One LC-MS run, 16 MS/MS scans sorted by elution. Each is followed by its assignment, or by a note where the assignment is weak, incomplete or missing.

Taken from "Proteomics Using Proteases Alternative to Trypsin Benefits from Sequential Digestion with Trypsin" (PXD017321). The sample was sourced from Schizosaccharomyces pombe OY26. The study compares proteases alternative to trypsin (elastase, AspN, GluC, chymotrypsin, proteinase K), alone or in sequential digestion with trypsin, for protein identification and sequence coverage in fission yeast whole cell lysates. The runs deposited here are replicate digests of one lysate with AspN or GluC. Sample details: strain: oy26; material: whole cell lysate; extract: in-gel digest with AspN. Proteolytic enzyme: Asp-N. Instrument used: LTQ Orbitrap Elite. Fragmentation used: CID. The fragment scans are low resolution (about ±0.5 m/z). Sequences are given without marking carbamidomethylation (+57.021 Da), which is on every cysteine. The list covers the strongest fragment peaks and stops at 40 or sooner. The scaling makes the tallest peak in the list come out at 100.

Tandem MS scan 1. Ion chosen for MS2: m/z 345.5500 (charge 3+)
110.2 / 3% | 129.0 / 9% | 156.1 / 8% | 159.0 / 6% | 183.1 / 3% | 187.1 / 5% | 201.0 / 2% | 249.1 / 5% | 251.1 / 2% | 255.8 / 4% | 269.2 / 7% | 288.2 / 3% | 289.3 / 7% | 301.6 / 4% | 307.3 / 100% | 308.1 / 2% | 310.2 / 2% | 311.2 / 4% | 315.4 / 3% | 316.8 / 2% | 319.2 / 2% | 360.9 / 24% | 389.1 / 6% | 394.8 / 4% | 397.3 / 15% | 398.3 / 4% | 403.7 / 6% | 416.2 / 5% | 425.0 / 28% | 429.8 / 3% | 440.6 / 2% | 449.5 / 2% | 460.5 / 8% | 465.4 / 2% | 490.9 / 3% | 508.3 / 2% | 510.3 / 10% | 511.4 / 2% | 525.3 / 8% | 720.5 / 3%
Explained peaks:
mz,ion
156.1,y1
269.2,y2
397.3,y3
510.3,y4
255.8,y4++
720.5,y6
360.9,y6++
425.0,y7++
460.5,y8++
307.3,y8+++
187.1,b2
525.3,b5
508.3,b5-NH3
159.0,a2
110.2,imm. H
398.3,y3 isotope
511.4,y4 isotope
Possible sequences:
- DAKPILKIH: 99%

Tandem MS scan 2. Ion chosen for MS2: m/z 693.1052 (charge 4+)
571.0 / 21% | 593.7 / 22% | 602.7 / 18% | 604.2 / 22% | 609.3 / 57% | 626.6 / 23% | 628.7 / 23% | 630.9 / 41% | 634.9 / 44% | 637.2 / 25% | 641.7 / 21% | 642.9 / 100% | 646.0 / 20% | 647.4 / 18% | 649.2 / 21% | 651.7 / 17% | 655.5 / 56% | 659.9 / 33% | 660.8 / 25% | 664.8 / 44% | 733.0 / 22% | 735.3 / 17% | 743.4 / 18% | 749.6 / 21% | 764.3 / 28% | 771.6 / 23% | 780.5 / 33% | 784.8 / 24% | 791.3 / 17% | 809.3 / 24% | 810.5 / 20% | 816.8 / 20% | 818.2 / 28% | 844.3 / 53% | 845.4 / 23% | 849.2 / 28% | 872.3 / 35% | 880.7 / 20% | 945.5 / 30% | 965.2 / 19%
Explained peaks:
mz,ion
844.3,y8
945.5,y9
743.4,y15++
749.6,b13++
784.8,b14++
849.2,b15++
609.3,b16+++
780.5,b21+++
642.9,b10++ or b17+++
845.4,y8 isotope
Possible sequences:
- DRGEKMFEQYAAAAKKTPSKTLQGN: 90%

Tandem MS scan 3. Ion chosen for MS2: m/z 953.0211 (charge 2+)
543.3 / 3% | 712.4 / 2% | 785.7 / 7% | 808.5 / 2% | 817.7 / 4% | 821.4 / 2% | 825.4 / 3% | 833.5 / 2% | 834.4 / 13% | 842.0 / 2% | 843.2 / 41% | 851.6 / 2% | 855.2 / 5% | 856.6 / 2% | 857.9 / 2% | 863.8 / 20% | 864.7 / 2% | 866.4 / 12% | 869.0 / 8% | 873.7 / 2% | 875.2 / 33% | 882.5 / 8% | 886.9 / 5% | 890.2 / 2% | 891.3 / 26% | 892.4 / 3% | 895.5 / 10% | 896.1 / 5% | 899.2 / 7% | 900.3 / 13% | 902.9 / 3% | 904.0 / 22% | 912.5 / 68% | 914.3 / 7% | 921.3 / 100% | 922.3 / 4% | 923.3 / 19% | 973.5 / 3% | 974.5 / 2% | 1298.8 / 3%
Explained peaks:
mz,ion
543.3,y4
895.5,y14++
866.4,b14++
851.6,y7-NH3
891.3,b7-NH3
892.4,b7-NH3 isotope
Possible sequences:
- DLFRKTM[Oxidation]EPVERVLR: 60%
- none of these: 40%

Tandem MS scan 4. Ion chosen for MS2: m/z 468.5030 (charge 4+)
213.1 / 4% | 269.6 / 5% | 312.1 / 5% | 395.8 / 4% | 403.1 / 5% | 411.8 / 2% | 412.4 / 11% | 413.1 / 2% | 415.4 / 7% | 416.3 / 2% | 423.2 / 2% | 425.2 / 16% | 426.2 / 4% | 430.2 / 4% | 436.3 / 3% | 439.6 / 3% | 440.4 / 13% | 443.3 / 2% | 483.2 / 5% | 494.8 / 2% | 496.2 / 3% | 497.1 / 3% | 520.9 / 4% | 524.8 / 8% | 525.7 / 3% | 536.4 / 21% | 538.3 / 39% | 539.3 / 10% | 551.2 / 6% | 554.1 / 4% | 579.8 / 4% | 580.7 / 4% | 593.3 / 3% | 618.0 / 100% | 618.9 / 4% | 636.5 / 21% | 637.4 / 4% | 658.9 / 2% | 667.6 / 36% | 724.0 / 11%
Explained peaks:
mz,ion
425.2,y4
538.3,y5
536.4,b11++
618.0,b12++
412.4,b12+++
667.6,b13++
724.0,b14++
496.2,b5-NH3
426.2,y4 isotope
539.3,y5 isotope
Possible sequences:
- DRGALGRSSGNYVIIVGH: 90%

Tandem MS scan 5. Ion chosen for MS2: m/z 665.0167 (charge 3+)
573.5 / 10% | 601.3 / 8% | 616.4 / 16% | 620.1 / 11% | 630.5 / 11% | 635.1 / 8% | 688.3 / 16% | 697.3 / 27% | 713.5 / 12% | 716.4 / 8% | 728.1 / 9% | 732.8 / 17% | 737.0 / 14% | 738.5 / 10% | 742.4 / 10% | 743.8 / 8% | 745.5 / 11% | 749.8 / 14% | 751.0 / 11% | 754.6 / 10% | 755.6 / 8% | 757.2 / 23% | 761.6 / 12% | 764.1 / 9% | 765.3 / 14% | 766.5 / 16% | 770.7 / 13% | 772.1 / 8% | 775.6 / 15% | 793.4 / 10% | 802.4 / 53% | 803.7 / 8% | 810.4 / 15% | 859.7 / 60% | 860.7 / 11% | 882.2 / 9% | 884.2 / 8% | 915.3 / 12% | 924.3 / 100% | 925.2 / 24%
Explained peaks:
mz,ion
601.3,y5
688.3,y6
745.5,b13++
802.4,b14++
859.7,b15++
924.3,b16++
Possible sequences:
- DILEKARQHTISPLDEQ: 90%

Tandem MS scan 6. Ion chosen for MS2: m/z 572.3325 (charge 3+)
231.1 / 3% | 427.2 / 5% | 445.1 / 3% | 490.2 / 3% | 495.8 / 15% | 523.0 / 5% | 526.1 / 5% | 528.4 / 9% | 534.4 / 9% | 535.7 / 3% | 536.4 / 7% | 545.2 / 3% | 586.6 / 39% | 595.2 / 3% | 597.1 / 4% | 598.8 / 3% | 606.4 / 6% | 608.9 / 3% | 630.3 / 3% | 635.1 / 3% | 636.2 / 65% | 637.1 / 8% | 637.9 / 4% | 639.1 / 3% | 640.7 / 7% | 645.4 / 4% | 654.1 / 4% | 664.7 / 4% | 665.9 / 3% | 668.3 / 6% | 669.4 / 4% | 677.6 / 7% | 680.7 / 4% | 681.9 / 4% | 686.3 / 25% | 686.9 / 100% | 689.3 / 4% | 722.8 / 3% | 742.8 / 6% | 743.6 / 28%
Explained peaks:
mz,ion
586.6,y10++
636.2,y11++
686.9,y12++
495.8,y13+++
534.4,y14+++
231.1,b2
445.1,b4
645.4,b6
528.4,y14-H2O+++ or y14-NH3+++
Possible sequences:
- DDLTVTNVKRLRTAI: 90%

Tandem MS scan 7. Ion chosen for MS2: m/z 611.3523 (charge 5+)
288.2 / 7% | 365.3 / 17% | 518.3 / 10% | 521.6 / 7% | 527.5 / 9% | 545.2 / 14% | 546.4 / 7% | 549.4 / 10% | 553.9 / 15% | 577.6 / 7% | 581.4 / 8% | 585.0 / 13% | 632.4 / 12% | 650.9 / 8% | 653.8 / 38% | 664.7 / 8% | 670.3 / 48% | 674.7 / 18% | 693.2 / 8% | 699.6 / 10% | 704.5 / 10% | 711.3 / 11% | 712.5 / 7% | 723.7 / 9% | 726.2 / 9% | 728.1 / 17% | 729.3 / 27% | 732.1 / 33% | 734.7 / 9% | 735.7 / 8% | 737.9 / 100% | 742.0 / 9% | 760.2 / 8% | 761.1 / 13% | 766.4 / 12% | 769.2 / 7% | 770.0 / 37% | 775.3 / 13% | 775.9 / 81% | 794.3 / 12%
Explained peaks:
mz,ion
288.2,y2
545.2,y4
632.4,y5
729.3,y6
365.3,y6++
794.3,y13++
711.3,y6-H2O
737.9,y12++ or b18+++
Possible sequences:
- DKRIVKQLKNNELFNRLTLPSQELR: 90%

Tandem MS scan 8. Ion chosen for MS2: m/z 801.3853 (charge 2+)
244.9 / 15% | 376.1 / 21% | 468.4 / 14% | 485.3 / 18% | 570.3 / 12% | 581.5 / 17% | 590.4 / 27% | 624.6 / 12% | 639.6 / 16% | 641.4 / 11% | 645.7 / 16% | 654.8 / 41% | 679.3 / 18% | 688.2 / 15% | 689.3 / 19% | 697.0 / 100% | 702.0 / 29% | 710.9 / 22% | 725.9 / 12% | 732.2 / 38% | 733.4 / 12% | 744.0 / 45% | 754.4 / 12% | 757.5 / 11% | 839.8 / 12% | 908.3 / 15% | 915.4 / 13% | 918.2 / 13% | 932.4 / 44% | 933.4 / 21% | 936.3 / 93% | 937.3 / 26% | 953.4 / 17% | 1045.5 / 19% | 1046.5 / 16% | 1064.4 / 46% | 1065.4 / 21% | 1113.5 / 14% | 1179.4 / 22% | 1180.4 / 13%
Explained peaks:
mz,ion
1113.5,y9
679.3,y11++
744.0,y12++
244.9,b2
376.1,b3
732.2,b6
936.3,b8
1064.4,b9
1179.4,b10
590.4,b10++
654.8,b11++
710.9,b12++
908.3,a8
733.4,b6 isotope
937.3,b8 isotope
1065.4,b9 isotope
1180.4,b10 isotope
Possible sequences:
- DEMLSRGFKDQIY: 99%

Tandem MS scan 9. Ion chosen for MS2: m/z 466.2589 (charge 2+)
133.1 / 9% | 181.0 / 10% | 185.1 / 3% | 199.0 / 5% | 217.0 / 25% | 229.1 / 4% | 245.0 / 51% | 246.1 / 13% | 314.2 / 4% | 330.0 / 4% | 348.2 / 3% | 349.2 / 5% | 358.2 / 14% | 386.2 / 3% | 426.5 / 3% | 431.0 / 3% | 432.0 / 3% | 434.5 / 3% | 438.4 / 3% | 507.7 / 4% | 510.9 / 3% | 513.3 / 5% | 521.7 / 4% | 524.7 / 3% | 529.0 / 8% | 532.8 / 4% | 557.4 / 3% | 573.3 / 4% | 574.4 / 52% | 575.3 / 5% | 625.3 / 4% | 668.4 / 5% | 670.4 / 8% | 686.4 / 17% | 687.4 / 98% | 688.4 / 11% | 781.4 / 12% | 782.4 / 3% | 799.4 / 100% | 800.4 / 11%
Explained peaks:
mz,ion
133.1,y1
574.4,y5
687.4,y6
245.0,b2
358.2,b3
573.3,b5
686.4,b6
799.4,b7
229.1,y2-NH3
557.4,y5-NH3
670.4,y6-NH3
668.4,b6-H2O
781.4,b7-H2O
217.0,a2
575.3,y5 isotope
688.4,y6 isotope
800.4,b7 isotope
Possible sequences:
- DELKSLLN: 99%

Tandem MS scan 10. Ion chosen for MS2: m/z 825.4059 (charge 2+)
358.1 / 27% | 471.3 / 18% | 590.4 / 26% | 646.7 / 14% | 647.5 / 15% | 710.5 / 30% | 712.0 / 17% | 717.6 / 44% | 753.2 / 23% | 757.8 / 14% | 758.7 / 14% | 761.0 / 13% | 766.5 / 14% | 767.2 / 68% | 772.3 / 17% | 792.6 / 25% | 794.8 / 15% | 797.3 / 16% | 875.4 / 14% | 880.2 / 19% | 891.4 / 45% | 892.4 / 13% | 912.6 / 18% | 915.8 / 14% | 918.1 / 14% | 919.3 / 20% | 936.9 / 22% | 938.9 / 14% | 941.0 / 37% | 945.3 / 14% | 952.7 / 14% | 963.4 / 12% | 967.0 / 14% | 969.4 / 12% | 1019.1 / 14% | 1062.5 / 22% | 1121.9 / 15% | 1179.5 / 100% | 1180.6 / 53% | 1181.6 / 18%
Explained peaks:
mz,ion
1179.5,y11
590.4,y11++
358.1,b3
471.3,b4
875.4,b8
717.6,b13++
1180.6,y11 isotope
Possible sequences:
- DIELPSGYRSEGEVV: 90%

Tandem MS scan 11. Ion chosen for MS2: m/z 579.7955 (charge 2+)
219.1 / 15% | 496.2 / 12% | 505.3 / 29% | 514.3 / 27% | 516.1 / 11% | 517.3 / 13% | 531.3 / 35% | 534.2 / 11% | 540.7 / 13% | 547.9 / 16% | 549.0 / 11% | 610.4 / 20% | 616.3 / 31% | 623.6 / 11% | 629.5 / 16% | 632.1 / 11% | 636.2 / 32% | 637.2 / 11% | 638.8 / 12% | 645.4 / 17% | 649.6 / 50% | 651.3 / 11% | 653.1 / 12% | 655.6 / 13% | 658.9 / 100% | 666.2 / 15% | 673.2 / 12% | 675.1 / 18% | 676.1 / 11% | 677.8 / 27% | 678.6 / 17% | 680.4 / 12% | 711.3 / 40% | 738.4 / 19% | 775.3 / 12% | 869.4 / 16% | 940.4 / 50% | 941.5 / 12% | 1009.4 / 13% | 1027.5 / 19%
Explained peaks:
mz,ion
219.1,y2
738.4,b7
869.4,b8
940.4,b9
1027.5,b10
514.3,b10++
1009.4,b10-H2O
496.2,a5
941.5,b9 isotope
Possible sequences:
- DASIHLTMASI: 99%

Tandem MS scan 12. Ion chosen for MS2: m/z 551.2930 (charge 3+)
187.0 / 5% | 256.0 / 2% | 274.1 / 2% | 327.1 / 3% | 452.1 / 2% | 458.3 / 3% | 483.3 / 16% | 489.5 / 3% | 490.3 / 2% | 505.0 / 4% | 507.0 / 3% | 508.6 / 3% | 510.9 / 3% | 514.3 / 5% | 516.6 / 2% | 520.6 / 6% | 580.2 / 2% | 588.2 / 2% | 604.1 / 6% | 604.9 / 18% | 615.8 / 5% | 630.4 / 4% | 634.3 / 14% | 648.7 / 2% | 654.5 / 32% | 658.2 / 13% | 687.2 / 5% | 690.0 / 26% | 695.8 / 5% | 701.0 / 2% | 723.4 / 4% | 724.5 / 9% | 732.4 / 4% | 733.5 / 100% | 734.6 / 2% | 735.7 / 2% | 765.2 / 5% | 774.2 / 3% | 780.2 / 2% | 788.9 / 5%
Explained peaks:
mz,ion
505.0,y9++
604.9,y11++
654.5,y12++
690.0,y13++
733.5,y14++
187.0,b2
274.1,b3
732.4,b14++
788.9,b15++
724.5,y14-H2O++
Possible sequences:
- DASAVEAFRKSLTSLG: 99%

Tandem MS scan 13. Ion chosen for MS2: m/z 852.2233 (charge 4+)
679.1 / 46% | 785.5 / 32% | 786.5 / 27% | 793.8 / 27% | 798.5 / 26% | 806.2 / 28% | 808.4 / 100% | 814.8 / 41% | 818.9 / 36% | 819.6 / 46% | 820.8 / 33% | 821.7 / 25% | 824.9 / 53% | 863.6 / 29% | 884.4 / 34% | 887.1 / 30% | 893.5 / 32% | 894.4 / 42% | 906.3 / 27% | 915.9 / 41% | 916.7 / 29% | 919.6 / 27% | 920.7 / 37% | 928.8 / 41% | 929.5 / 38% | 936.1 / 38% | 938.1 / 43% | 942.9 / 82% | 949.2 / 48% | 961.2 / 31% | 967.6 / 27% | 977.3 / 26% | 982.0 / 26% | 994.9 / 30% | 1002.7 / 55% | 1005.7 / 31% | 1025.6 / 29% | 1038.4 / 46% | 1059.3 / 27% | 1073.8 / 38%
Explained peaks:
mz,ion
893.5,y16++
929.5,y17++
1002.7,y18++
1038.4,y19++
1073.8,y20++
982.0,y28+++
1025.6,b20++
Possible sequences:
- DEM[Oxidation]AVVKLSTGIAAFAKDADTLRTILKAKLEA: 90%

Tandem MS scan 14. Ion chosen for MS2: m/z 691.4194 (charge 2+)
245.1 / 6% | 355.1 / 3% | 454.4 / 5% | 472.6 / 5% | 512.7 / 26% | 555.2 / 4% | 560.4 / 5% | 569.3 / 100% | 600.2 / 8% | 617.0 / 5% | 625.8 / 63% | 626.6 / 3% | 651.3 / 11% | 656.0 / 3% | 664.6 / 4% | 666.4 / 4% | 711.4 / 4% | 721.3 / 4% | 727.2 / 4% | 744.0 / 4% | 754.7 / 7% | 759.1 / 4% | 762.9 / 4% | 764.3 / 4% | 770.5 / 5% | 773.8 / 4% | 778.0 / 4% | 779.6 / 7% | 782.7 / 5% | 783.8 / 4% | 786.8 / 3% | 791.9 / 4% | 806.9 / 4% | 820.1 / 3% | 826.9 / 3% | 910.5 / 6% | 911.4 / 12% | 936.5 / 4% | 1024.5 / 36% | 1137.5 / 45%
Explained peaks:
mz,ion
245.1,y2
910.5,y8
600.2,b6
911.4,b9
1024.5,b10
512.7,b10++
1137.5,b11
569.3,b11++
625.8,b12++
355.1,b4-H2O
Possible sequences:
- DAVSVKPDVILLL: 99%

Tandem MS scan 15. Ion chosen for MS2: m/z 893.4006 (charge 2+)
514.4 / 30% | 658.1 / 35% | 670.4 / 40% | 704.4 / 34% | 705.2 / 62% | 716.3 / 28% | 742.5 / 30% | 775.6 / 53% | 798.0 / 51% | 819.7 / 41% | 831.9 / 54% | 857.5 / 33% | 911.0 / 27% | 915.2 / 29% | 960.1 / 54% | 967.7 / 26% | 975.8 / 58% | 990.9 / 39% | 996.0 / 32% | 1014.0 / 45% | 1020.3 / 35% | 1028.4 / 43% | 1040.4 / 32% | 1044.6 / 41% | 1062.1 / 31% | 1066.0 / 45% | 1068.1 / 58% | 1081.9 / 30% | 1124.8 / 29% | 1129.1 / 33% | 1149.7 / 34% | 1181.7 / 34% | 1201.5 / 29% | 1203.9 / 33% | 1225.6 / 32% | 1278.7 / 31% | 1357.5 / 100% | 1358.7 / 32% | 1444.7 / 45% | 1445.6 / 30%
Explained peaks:
mz,ion
1044.6,y9
1357.5,y12
1444.7,y13
742.5,b7
1149.7,b10
1278.7,b11
1445.6,y13 isotope
Possible sequences:
- DILSPSEFMEEMASLS: 90%

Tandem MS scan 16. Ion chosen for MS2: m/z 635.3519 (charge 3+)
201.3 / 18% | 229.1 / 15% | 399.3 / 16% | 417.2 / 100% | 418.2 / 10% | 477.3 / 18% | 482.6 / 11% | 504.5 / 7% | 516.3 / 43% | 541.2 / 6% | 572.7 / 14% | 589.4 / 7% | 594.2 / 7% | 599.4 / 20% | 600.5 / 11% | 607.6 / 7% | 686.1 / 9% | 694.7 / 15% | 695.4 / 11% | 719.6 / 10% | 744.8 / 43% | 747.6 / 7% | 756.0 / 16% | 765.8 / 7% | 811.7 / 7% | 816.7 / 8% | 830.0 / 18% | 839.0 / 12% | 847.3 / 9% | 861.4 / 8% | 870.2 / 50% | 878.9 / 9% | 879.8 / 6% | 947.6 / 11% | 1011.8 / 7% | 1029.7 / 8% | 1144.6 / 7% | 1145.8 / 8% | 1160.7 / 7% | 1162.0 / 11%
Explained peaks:
mz,ion
417.2,y4
516.3,y5
229.1,b2
477.3,b4
947.6,b8
695.4,b13++
744.8,b14++
878.9,b17++
1144.6,b11-H2O
572.7,b11-H2O++
686.1,b13-H2O++
870.2,b17-H2O++
201.3,a2 or y2-H2O
418.2,y4 isotope
Possible sequences:
- DIFTPLFLGASLIVPTAE: 90%